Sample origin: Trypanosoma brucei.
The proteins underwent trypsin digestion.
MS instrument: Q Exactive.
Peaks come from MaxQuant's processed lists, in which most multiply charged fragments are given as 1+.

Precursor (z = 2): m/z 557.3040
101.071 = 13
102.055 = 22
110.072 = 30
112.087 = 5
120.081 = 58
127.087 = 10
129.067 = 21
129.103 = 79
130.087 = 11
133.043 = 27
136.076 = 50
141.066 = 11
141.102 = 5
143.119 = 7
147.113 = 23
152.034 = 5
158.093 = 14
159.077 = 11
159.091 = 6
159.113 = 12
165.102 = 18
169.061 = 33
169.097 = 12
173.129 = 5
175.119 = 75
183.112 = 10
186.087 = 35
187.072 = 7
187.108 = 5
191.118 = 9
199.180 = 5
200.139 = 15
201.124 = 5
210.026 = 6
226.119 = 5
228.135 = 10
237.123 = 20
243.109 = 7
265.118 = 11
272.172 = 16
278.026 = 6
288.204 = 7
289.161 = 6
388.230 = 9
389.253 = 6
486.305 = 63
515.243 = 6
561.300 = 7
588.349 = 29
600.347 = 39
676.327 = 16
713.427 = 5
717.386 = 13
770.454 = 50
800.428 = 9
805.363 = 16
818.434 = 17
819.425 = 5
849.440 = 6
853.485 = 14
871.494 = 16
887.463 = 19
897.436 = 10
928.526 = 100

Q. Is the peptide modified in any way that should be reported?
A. Modifications to report: none.

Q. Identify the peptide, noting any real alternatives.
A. GQGTGLNPTLR [0.99]

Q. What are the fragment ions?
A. 101.07 is immonium Q; 112.09 is immonium R-17; 158.09 is a2; 169.06 is b2-17; 175.12 is y1; 186.09 is b2; 243.11 is b3; 288.20 is y2; 389.25 is y3; 486.31 is y4; 600.35 is y5; 713.43 is y6; 770.45 is y7; 853.49 is y8-18; 871.49 is y8; 928.53 is y9

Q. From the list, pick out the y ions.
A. y1, y2, y3, y4, y5, y6, y7, y8 and y9.

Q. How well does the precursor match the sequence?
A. The error is -0.3 ppm, given a calculated m/z of 557.3042.

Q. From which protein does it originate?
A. PUM-HD domain-containing protein (Tb11.01.6600, Q381T9), residues 663 to 673.